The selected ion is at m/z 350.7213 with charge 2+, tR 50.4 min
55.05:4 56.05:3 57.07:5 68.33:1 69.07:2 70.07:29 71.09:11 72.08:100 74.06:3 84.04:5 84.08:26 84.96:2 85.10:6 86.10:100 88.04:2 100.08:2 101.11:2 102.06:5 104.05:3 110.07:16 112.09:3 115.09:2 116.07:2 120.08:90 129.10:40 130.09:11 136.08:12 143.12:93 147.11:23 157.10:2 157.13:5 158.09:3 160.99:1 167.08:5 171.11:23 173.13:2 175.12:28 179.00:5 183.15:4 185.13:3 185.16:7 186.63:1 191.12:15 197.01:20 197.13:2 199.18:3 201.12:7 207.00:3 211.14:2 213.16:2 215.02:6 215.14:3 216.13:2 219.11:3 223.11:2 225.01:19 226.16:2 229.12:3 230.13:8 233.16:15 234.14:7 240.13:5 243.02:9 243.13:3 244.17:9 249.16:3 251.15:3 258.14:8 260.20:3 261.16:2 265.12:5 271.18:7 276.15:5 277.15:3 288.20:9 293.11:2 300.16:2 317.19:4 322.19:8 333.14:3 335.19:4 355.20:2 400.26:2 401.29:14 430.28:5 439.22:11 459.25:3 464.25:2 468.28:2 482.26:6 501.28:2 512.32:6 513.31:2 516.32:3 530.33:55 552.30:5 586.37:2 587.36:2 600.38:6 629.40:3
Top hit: no peptide assigned
Neutral mass: 699.428 Da

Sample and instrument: The study's record names Homo sapiens and Mus musculus. Protein cleavage by trypsin. Mass spectrometer used: Q Exactive.